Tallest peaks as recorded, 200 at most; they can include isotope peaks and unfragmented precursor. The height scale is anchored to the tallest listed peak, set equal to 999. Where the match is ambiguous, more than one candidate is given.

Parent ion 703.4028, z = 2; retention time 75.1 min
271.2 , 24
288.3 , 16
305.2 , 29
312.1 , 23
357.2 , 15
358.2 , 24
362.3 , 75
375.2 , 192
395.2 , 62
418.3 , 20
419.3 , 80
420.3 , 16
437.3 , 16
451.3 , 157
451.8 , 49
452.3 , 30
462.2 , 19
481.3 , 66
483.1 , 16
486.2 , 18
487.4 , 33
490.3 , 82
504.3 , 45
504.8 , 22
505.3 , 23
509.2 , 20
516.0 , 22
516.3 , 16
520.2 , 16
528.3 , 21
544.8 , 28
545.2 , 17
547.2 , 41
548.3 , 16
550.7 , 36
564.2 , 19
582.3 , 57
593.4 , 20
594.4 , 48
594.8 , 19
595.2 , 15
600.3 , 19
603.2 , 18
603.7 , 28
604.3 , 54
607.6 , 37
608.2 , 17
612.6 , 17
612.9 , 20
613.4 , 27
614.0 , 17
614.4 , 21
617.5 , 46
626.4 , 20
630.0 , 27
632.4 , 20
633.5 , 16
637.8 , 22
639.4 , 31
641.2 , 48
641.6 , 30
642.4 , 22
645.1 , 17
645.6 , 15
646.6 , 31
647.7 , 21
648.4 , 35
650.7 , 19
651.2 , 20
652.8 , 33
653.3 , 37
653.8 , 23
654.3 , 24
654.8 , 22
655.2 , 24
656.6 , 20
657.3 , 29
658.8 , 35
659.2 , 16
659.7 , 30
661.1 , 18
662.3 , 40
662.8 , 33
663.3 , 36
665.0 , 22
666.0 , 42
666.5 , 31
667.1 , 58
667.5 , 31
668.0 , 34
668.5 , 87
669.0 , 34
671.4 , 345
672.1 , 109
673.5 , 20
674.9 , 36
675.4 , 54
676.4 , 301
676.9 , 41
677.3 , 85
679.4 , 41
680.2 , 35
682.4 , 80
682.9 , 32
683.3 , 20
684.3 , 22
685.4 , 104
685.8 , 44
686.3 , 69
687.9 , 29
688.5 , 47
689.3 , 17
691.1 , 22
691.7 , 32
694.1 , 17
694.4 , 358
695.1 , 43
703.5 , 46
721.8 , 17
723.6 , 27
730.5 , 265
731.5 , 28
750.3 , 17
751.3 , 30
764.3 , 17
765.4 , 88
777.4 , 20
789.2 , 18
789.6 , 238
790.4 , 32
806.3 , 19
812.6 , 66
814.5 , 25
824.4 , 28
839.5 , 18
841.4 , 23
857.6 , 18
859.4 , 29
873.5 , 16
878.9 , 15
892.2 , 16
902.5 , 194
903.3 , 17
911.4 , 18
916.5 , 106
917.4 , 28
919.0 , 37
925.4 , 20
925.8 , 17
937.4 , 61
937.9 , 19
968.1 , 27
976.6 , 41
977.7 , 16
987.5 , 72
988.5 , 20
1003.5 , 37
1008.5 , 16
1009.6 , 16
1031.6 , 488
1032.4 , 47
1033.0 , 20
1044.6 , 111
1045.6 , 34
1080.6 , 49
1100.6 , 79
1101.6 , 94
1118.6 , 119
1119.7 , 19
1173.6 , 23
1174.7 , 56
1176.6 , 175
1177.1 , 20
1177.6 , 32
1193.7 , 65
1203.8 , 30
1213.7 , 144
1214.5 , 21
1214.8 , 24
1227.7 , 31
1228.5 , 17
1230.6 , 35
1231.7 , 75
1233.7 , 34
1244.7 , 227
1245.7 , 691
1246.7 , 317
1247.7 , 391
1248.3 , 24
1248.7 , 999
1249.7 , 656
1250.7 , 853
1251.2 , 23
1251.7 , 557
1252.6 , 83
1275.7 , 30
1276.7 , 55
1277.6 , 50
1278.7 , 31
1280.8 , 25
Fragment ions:
- b1+, 362.3
- y3+, 375.2
- b2+, 419.3
- b2+ M+1, 420.3
- b3+, 490.3
- y4+, 504.3
- y5+, 617.5
- b5+, 676.4
- precursor-H2O++, 694.4
- y6+, 730.5
- y6+ M+1, 731.5
- b6+, 789.6
- b6+ M+1, 790.4
- b7+, 902.5
- b7+ M+1, 903.3
- y8+, 916.5
- y8+ M+1, 917.4
- b8+, 1031.6
- b8+ M+1, 1032.4
- y10+, 1044.6
- y10+ M+1, 1045.6
- b9-H2O+, 1100.6
- b9-NH3+, 1101.6
- b9+, 1118.6
- b9+ M+1, 1119.7
- b10-H2O+, 1213.7
- b10+, 1231.7
Proposed peptides:
#1 [TMTpro]-GGAGELLESIR, 99%
Mass error: +0.9 ppm; Explained intensity: 24%; Cleavages seen: 9 of 10; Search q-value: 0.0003; Source protein: Phenylalanine--tRNA ligase beta subunit (pheT, A0A291Q3X9); Precursor neutral mass: 1404.791 Da; Order taken from the database: G4-E5

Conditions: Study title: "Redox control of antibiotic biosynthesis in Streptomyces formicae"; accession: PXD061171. Sampled organism(s): Streptomyces formicae. Sample details: material: whole-cell biomass; medium: SFM agar; time: 5 days growth. Protein cleavage by trypsin. The measurements used Orbitrap Eclipse as the mass spectrometer and CID for fragmentation. Fragment m/z values are accurate only to about 0.5.